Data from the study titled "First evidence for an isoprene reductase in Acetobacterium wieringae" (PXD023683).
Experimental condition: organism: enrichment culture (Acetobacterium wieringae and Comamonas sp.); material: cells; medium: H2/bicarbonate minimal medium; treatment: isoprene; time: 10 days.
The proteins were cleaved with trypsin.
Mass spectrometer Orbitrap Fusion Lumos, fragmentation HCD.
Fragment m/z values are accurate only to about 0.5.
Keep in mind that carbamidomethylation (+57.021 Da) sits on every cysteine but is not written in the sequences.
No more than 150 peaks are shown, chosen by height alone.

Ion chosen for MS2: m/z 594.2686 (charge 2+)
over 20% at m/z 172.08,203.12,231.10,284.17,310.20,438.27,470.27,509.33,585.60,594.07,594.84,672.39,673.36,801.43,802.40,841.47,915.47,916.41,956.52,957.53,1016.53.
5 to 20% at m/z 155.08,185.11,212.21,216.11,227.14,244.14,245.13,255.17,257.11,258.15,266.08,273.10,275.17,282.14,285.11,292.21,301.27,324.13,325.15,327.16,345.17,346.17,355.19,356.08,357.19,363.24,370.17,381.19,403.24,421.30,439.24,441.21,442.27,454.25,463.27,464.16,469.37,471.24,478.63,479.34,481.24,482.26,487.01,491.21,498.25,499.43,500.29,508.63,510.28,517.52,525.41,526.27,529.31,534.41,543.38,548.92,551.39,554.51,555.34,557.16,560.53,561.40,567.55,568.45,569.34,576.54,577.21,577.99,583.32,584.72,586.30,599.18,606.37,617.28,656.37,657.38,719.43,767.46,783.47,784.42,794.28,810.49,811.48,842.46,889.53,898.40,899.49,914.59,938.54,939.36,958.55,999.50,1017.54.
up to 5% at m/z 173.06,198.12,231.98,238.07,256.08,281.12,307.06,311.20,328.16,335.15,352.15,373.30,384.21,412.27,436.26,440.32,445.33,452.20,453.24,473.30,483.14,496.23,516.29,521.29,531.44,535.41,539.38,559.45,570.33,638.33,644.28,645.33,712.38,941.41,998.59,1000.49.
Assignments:
* 155.08 = b2-NH3+
* 172.08 = b2+
* 255.17 = b3-H2O+
* 273.10 = b3+
* 292.21 = y2-H2O+
* 310.20 = y2+
* 363.24 = y3-H2O+
* 370.17 = b4-NH3+
* 381.19 = y3+
* 421.30 = y4-NH3+
* 438.27 = y4+
* 439.24 = y4+ isotope
* 498.25 = b5-H2O+
* 509.33 = y5+
* 510.28 = y5+ isotope
* 516.29 = b5+
* 585.60 = precursor-H2O++
* 672.39 = y6+
* 673.36 = y6+ isotope
* 801.43 = y7+
* 802.40 = y7+ isotope
* 898.40 = y8-NH3+
* 899.49 = y8-NH3+ isotope
* 915.47 = y8+
* 916.41 = y8+ isotope
* 998.59 = y9-H2O+
* 999.50 = y9-NH3+
* 1016.53 = y9+
* 1017.54 = y9+ isotope
Best hit: GNTNEYAGAYK
Probability: 99%
Share of listed intensity explained: 33%